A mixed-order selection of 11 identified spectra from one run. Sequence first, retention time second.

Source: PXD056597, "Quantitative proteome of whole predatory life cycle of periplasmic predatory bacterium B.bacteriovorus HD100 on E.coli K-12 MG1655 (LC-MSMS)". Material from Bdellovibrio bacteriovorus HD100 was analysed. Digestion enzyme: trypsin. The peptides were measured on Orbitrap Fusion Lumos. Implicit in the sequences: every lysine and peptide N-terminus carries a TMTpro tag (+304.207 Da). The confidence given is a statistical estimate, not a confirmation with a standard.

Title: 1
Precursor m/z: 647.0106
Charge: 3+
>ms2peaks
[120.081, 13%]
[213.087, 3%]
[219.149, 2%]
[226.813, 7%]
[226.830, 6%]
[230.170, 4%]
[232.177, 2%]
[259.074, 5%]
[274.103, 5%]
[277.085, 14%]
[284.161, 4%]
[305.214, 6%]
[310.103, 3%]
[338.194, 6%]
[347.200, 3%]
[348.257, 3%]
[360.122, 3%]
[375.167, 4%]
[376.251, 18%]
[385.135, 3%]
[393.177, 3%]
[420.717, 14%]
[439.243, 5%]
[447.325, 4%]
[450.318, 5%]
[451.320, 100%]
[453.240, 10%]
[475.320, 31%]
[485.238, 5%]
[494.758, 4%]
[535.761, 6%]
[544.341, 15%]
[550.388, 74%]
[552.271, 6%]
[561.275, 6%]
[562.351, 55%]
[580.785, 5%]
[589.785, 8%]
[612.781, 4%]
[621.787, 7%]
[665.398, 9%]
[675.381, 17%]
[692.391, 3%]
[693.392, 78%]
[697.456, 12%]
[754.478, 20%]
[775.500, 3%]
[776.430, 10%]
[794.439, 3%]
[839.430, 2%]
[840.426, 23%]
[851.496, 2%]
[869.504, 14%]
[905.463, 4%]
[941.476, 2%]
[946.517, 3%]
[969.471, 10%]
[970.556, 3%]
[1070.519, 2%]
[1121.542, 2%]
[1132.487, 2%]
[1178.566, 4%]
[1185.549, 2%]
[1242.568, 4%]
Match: AVSMM[+15.9949]ETDGFVK (prob. 0.99)
Labelled peaks:
y1	451.320
b4	693.392
y2	550.388
b3	562.351
b2	475.320
b5	840.426
y4	754.478
b1	376.251
b4-18	675.381
b3-18	544.341
M[+15.9949]E internal	277.085
y5	869.504
imm F	120.081
y3	697.456
b5-64	776.430
b6	969.471
a4	665.398
whole tag	305.214
TDG internal	274.103
M[+15.9949]E-18 internal	259.074
b9	1242.568
a2	447.325
b9-64	1178.566
y6	970.556
a1	348.257
b8-64	1121.542
a6	941.476
b7	1070.519
b8	1185.549
y5-18	851.496
tR = 65.5 min

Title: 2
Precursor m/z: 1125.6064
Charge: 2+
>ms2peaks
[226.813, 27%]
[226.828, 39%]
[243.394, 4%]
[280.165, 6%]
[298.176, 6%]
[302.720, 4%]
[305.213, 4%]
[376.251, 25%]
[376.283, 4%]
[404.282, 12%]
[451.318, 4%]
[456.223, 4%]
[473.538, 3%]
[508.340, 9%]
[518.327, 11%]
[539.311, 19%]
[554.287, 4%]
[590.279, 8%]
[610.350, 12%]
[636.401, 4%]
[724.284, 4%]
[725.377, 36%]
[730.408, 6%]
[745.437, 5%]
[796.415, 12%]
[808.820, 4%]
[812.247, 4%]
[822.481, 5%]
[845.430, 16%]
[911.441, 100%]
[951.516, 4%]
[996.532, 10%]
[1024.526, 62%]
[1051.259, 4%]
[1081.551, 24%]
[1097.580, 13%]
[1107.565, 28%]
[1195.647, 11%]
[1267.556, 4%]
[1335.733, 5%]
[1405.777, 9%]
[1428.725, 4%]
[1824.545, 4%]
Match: VNPDDPLPFEWQGK (prob. 0.99)
Labelled peaks:
y6-17	1081.551
b5	845.430
b1	404.282
y7	1195.647
b2	518.327
y2	508.340
y9	1405.777
b4	730.408
y4	822.481
y1	451.318
whole tag	305.213
b10	1428.725
y3	636.401
y5	951.516
a1	376.283
tR = 83.4 min

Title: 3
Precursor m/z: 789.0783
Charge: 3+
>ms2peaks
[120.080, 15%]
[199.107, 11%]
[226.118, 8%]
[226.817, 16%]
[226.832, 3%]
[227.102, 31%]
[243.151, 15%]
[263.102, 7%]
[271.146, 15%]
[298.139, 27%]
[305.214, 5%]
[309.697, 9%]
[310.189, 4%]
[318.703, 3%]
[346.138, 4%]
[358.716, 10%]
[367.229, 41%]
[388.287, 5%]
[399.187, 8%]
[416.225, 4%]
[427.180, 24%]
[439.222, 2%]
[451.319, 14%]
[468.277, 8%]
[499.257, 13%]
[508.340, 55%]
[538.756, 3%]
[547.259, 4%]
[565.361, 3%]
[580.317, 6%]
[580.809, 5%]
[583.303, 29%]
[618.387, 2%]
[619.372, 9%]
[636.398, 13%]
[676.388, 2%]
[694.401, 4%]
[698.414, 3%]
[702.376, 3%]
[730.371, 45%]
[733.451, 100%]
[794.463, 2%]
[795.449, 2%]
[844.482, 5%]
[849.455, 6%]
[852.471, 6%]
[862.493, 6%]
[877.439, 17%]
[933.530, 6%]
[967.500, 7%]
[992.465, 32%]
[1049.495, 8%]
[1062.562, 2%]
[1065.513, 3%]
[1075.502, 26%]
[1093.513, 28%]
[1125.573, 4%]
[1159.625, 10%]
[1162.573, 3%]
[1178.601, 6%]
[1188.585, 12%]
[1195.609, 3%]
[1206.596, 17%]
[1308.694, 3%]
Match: YDFFDTLPEAEPQGK (prob. 0.99)
Labelled peaks:
y4	733.451
y2	508.340
b3	730.371
y4^2	367.229
b5	992.465
PE internal	227.102
b2	583.303
b6	1093.513
PEA internal	298.139
b6-18	1075.502
PEAE internal	427.180
b4	877.439
b7	1206.596
imm F	120.080
y1	451.319
y3	636.398
b7-18	1188.585
PE-28 internal	199.107
y8	1159.625
y4-17^2	358.716
y3-17	619.372
b1	468.277
PQ internal	226.118
DF internal	263.102
y6	933.530
a7	1178.601
y5	862.493
y8^2	580.317
whole tag	305.214
y5-18	844.482
y3-17^2	310.189
a6	1065.513
y3^2	318.703
a3	702.376
y7	1062.562
y3-18	618.387
tR = 84.1 min

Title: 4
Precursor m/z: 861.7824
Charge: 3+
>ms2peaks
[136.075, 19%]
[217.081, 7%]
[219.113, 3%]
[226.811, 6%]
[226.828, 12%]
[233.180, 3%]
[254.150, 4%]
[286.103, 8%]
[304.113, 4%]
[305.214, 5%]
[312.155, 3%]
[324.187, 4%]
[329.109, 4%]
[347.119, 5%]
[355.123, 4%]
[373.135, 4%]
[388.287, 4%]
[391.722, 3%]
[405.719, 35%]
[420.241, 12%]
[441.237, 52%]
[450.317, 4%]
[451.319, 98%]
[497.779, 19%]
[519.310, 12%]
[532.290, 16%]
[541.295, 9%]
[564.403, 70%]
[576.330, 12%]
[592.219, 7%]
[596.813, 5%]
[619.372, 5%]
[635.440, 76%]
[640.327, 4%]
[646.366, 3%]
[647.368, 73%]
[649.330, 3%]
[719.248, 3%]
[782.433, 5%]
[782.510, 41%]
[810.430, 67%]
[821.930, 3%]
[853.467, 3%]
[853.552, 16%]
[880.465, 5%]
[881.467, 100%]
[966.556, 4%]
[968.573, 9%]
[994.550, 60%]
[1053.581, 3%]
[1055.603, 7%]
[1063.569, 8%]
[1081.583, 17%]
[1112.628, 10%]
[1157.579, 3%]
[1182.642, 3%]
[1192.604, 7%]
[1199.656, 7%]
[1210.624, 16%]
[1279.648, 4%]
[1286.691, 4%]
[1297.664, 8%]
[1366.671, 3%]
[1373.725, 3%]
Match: DVGAYALSESSSGSDAFALK (prob. 0.99)
Labelled peaks:
b6	881.467
y1	451.319
y3	635.440
b4	647.368
y2	564.403
b5	810.430
b7	994.550
y4	782.510
imm Y	136.075
b8	1081.583
y5	853.552
b9	1210.624
b1	420.241
b3	576.330
b2	519.310
y8	1112.628
y6	968.573
b8-18	1063.569
b10	1297.664
SES-18 internal	286.103
SE internal	217.081
y7	1055.603
y9	1199.656
a4	619.372
SGSD internal	347.119
whole tag	305.214
a5	782.433
a7	966.556
SES internal	304.113
b10-18	1279.648
y10	1286.691
AF internal	219.113
y11	1373.725
b11-18	1366.671
a6	853.467
a8	1053.581
tR = 77.5 min

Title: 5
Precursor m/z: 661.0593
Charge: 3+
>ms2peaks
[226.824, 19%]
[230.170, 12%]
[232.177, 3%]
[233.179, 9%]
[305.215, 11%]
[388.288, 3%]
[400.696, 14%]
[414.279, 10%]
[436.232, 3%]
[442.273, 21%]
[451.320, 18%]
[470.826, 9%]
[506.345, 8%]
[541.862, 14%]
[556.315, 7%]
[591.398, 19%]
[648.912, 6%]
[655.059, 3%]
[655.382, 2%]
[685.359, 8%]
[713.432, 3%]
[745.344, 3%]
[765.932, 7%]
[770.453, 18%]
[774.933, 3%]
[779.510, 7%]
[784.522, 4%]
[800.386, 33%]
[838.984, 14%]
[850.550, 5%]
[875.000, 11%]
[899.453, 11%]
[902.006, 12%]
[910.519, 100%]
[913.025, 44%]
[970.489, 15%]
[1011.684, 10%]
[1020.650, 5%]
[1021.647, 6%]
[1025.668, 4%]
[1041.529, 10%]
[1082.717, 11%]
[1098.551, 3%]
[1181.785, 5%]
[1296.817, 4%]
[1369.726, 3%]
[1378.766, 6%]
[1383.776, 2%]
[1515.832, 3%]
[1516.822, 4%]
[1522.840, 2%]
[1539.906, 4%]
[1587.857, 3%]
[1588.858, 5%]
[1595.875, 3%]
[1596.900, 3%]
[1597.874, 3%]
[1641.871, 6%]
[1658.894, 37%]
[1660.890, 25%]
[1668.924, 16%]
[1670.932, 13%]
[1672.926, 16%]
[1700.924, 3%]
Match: HNEDVAAGKK (prob. 0.99)
Labelled peaks:
b4	800.386
b1	442.273
y6^2	591.398
y1	451.320
y9^2	770.453
b6	970.489
b4^2	400.696
y5^2	541.862
whole tag	305.215
b5	899.453
y5	1082.717
y4	1011.684
b7	1041.529
a1	414.279
y3^2	470.826
b3	685.359
y4^2	506.345
b9^2	765.932
b2	556.315
y7^2	648.912
y6	1181.785
y9	1539.906
y7	1296.817
y8^2	713.432
p-18^3	655.059
b8	1098.551
p-17^3	655.382
tR = 35.8 min

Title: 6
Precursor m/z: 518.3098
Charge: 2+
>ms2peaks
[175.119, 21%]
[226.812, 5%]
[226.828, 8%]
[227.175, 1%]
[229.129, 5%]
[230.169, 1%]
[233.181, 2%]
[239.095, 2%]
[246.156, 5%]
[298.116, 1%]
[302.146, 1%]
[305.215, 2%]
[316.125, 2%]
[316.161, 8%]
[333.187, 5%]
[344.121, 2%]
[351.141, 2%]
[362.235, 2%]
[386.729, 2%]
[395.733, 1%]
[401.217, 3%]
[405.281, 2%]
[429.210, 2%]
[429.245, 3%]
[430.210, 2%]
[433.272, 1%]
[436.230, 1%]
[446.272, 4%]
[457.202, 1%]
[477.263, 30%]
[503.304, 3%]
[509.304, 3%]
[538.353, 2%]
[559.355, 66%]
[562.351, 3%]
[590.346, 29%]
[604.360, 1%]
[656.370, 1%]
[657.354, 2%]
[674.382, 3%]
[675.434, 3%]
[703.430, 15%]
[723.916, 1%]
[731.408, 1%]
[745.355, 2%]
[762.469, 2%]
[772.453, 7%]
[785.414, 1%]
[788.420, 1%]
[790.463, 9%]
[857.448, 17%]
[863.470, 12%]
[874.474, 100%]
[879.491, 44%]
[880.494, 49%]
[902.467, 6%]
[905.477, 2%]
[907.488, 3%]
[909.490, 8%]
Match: GDILSAR (prob. 0.99)
Labelled peaks:
y5	559.355
b2	477.263
b3	590.346
y1	175.119
b4	703.430
b5	790.463
y3-17	316.161
b5-18	772.453
y3	333.187
y2-17	229.129
y2	246.156
y4	446.272
y4-17	429.245
p-18^2	509.304
a3	562.351
a4	675.434
y6	674.382
y6-17	657.354
b1	362.235
whole tag	305.215
a5	762.469
IL internal	227.175
y6-18	656.370
tR = 49.0 min

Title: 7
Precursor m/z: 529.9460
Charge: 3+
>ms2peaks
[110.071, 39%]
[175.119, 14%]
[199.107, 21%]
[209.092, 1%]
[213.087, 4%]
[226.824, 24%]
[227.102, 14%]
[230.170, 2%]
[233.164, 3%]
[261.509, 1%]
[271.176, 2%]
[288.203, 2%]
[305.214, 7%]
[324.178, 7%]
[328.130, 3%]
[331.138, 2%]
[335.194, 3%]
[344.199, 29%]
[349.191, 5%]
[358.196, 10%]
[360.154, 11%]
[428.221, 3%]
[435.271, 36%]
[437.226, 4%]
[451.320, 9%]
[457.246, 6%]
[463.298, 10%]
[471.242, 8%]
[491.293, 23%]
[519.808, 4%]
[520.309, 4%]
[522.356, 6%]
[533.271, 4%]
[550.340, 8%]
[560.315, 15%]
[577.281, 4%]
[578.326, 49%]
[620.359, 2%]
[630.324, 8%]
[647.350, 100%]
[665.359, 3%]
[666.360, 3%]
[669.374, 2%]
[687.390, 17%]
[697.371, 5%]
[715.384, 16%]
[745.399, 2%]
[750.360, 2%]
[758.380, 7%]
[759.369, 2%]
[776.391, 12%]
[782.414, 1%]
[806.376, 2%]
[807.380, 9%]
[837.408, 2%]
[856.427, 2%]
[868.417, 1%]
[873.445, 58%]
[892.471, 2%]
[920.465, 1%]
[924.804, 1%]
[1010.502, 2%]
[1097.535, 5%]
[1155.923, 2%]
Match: WSHPEPDFIR (prob. 0.99)
Labelled peaks:
y5	647.350
y7	873.445
b2	578.326
imm H	110.071
y3	435.271
b1	491.293
PE-28 internal	199.107
a3	687.390
b3	715.384
b2-18	560.315
y1	175.119
PE internal	227.102
y6	776.391
PDF internal	360.154
a1	463.298
b3^2	358.196
y5-17	630.324
b5^2	471.242
y6-18	758.380
y5^2	324.178
whole tag	305.214
b3-18	697.371
b3-18^2	349.191
y9	1097.535
y7^2	437.226
b7^2	577.281
PD internal	213.087
y4-17	533.271
y7-18^2	428.221
y2	288.203
y7-17	856.427
y2-17	271.176
y8	1010.502
y6-17	759.369
PE-18 internal	209.092
tR = 61.6 min

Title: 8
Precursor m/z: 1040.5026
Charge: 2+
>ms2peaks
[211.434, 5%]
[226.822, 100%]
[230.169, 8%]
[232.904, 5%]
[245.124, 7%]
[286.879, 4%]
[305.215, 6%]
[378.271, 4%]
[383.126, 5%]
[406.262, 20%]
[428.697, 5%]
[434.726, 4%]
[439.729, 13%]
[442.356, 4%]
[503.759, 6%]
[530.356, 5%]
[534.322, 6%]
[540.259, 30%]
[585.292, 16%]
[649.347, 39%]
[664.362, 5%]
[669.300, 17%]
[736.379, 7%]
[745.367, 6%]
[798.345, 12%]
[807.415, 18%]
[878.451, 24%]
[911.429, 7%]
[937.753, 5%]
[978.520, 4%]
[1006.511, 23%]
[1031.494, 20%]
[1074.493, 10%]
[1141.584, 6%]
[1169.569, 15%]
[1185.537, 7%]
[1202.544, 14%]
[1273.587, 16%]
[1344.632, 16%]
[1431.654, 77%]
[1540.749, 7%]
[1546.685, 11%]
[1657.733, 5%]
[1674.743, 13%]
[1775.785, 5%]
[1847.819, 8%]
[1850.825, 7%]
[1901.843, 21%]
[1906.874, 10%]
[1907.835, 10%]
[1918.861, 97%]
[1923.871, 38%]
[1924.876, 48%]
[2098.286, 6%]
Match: TQDSAAQYLEEMFSR (prob. 0.99)
Labelled peaks:
y12	1431.654
b3	649.347
y4	540.259
b6	878.451
b7	1006.511
b1	406.262
p-18^2	1031.494
b5	807.415
y5	669.300
y11	1344.632
y10	1273.587
b8	1169.569
y9	1202.544
y14	1674.743
y6	798.345
y13	1546.685
y8	1074.493
b4	736.379
y7	911.429
b11	1540.749
y2-17	245.124
b2	534.322
whole tag	305.215
a8	1141.584
a7	978.520
a1	378.271
tR = 87.5 min

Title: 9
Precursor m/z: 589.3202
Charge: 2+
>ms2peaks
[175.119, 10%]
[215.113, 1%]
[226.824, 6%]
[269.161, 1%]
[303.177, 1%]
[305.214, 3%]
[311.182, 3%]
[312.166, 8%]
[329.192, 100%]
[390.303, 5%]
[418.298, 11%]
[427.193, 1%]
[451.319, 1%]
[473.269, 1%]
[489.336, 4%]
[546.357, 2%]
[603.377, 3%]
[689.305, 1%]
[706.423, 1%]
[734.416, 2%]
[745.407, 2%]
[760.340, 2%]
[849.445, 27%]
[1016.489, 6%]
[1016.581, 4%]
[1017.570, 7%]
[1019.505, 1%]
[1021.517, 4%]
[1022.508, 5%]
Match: IAGGMDPGR (prob. 0.99)
Labelled peaks:
y3	329.192
b6	849.445
b1	418.298
y1	175.119
y3-17	312.166
a1	390.303
b2	489.336
whole tag	305.214
y3-18	311.182
b4	603.377
y8	760.340
b5	734.416
b3	546.357
y4-17	427.193
y7	689.305
y2-17	215.113
a5	706.423
tR = 45.7 min

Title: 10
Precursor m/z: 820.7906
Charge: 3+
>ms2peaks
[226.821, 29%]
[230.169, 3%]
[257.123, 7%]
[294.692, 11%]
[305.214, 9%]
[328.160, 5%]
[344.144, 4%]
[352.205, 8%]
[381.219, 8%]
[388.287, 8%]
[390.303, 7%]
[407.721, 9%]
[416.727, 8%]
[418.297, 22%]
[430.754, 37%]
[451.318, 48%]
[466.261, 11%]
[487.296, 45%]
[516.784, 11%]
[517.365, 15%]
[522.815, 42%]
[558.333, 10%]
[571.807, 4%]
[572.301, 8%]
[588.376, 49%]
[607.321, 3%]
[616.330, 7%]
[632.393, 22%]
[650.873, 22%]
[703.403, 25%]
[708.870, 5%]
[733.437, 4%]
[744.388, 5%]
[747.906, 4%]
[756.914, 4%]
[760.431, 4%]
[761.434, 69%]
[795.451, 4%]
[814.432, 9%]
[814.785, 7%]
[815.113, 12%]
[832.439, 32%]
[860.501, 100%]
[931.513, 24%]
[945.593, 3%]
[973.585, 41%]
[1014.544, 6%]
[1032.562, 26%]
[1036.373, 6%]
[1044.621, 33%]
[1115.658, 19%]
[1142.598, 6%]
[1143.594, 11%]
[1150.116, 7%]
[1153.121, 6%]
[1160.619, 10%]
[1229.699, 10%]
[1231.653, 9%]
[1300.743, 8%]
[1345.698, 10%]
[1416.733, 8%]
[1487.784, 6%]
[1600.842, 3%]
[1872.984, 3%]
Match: LVDEVLAANAQTVEDHK (prob. 0.99)
Labelled peaks:
b5	860.501
b4	761.434
y2	588.376
y1	451.318
b6	973.585
b7	1044.621
y4	832.439
y6	1032.562
y3	703.403
y5	931.513
b3	632.393
b1	418.297
b8	1115.658
b2	517.365
p-17^3	815.113
y6^2	516.784
y2^2	294.692
y7-17	1143.594
y5^2	466.261
b9	1229.699
y9	1345.698
y7	1160.619
whole tag	305.214
y4-18^2	407.721
y8	1231.653
y4-18	814.432
y4^2	416.727
b10	1300.743
y7-17^2	572.301
y3^2	352.205
y10	1416.733
AAN internal	257.123
a1	390.303
y8^2	616.330
p-18^3	814.785
y6-18	1014.544
y11	1487.784
y7-18	1142.598
y11^2	744.388
AANA internal	328.160
y10^2	708.870
a4	733.437
VDE internal	344.144
y7-18^2	571.807
a6	945.593
y12	1600.842
b15	1872.984
y8-18^2	607.321
tR = 82.0 min

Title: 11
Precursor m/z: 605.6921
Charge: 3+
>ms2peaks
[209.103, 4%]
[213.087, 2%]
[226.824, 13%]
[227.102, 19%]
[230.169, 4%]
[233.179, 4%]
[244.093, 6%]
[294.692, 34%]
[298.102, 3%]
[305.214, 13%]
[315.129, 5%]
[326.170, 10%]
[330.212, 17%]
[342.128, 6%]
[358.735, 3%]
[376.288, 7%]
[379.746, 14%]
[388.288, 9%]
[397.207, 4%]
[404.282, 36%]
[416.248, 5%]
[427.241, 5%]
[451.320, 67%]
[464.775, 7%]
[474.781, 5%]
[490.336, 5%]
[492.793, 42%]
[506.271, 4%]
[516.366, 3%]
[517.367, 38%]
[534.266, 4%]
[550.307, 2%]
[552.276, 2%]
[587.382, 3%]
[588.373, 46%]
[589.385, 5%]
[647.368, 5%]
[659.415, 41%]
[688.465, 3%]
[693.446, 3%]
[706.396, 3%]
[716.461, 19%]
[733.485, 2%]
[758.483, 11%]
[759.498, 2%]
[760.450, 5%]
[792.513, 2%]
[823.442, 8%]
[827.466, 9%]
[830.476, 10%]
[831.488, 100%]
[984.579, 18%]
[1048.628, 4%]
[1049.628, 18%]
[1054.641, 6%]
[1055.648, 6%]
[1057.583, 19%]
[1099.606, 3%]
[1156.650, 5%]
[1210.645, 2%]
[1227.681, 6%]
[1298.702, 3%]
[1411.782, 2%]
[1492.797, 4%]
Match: VIAQDPEVAHK (prob. 0.99)
Labelled peaks:
b5	831.488
y1	451.320
y2	588.373
y6^2	492.793
y3	659.415
b2	517.367
b1	404.282
y2^2	294.692
PE internal	227.102
b4	716.461
b7	1057.583
y6	984.579
y3^2	330.212
y4^2	379.746
whole tag	305.214
y4	758.483
PEV internal	326.170
a1	376.288
b9	1227.681
DPE internal	342.128
QD internal	244.093
b8	1156.650
AQD internal	315.129
PEVAH internal	534.266
AH internal	209.103
PEVA internal	397.207
y10^2	706.396
y7	1099.606
a4	688.465
y9	1298.702
DP internal	213.087
y7^2	550.307
y10	1411.782
tR = 50.7 min